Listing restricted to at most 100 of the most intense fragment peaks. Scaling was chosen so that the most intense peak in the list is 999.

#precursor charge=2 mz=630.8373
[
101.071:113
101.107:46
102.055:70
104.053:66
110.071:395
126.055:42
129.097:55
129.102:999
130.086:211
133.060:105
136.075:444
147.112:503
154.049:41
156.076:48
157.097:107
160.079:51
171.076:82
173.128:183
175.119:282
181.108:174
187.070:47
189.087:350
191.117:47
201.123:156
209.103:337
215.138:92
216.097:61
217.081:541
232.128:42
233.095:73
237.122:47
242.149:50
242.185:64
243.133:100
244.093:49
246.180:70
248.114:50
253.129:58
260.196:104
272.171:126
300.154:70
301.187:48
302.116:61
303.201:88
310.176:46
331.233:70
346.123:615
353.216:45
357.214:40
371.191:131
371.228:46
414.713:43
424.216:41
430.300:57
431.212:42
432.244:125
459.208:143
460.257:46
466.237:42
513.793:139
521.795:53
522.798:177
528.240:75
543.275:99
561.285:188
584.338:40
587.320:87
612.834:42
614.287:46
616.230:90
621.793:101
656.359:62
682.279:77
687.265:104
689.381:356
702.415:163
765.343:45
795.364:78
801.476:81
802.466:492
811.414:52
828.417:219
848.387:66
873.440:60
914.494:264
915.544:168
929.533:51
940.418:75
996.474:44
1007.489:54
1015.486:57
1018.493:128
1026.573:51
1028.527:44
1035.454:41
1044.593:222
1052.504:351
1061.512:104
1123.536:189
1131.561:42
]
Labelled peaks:
129.10 → y1-H2O
346.12 → b3
217.08 → b2
147.11 → y1
802.47 → y7
689.38 → y6
189.09 → a2
1044.59 → y9
130.09 → y1-NH3
561.29 → y5
522.80 → y9^2
915.54 → y8
459.21 → b4
513.79 → y9-H2O^2
432.24 → y4
543.28 → y5-H2O
303.20 → y3
587.32 → y10^2
102.06 → imm. E
246.18 → y2
1015.49 → b9
811.41 → b7-H2O
1026.57 → y9-H2O
101.11 → imm. K
371.23 → LKE internal
353.22 → LKE-H2O internal
431.21 → a4
Candidate: SEEILKEEGVK
ID confidence: 0.99
Other contenders: none
PTMs: none | Elemental formula: C54H93N13O21 | Monoisotopic mass: 1259.6609 Da | Intensity explained: 45% | Bonds covered: 10 of 10 | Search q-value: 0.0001 | Source protein: Dihydrolipoyl dehydrogenase (LOC116287806, A0A6P8H1U8) | Position in protein: 407-417 | Residues the ladder does not order: none

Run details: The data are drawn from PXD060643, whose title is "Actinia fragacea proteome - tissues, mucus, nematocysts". Sample: Actinia fragacea. The sample: material: nematocysts; extract: SDT buffer protein extract, trypsin digest. Digestion: trypsin. Data were collected on Q Exactive HF.